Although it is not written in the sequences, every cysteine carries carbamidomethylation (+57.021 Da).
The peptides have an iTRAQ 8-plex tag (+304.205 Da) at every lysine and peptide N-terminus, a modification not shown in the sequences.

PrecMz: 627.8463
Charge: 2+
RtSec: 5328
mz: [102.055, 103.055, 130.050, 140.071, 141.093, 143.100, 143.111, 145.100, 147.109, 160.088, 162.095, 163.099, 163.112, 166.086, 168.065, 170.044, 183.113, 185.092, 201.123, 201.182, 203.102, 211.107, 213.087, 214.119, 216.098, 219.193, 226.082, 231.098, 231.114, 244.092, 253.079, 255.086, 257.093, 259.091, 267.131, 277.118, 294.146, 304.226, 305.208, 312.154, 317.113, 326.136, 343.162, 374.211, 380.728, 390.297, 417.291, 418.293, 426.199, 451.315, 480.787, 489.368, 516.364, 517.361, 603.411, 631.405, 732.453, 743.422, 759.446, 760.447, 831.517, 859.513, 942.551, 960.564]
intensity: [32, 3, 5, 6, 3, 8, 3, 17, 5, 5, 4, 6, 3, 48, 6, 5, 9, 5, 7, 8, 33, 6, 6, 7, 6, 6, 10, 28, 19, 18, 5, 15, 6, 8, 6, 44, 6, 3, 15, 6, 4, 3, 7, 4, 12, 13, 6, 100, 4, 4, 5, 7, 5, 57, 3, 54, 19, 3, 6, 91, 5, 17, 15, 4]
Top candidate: LVNEVTEF (confidence 99%)
Elemental formula: C50[13C]7H91N12[15N]O18; Precursor mass error: -2.4 ppm; Explained intensity: 74%; Backbone bonds with an ion: 7 of 7; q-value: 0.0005; Observed mass: 1253.678 Da; Order taken from the database: none
Labelled peaks: 418.293 (b1) | 760.447 (b4) | 517.361 (b2) | 631.405 (b3) | 166.086 (y1) | 277.118 (y2-H2O) | 203.102 (int(TE-CO)) | 102.055 (imm E) | 231.098 (int(TE)) | 732.453 (a4) | 244.092 (int(NE)) | 859.513 (b5) | 942.551 (b6-H2O) | 305.208 (tag ion) | 390.297 (a1) | 226.082 (int(NE-H2O)) | 183.113 (int(VT-H2O)) | 201.123 (int(VT)) | 214.119 (int(VN)) | 343.162 (int(VNE)) | 489.368 (a2) | 213.087 (int(TE-H2O)) | 216.098 (int(NE-CO)) | 831.517 (a5) | 960.564 (b6) | 603.411 (a3) | 743.422 (b4-NH3)

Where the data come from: Taxonomy: Homo sapiens. Digestion: trypsin. Acquired on Q Exactive.